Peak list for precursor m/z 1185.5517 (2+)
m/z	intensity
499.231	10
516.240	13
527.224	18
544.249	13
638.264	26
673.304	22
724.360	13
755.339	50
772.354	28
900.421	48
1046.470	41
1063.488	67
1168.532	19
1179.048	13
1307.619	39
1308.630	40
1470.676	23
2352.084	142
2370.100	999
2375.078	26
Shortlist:
- QQWTEVQYPQETQYDLTGR [0.90]
Chemical formula: C104H152N28O36; Intensity explained: 86%; Bonds covered: 6 of 18; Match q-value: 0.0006; Protein: RagB/SusD domain protein (Fjoh_0404, A5FMX2); Organism: Flavobacterium johnsoniae; Neutral mass: 2369.089 Da; Order not shown by the fragments: Q1-T4, P9-Q13, Y14-R19
Peak identities: 516.240 (int WTEV), 527.224 (b_4-NH3), 544.249 (b_4), 673.304 (b_5), 724.360 (y_6), 755.339 (b_6-NH3), 772.354 (b_6), 900.421 (b_7), 1046.470 (b_8-NH3), 1063.488 (b_8), 1307.619 (y_11), 1308.630 (y_11 isotope), 1470.676 (y_12), 2370.100 (parent)

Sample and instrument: Sample: Flavobacterium johnsoniae. The sample: medium: CYE medium. Cleaved with trypsin. Instrument used: timsTOF Pro.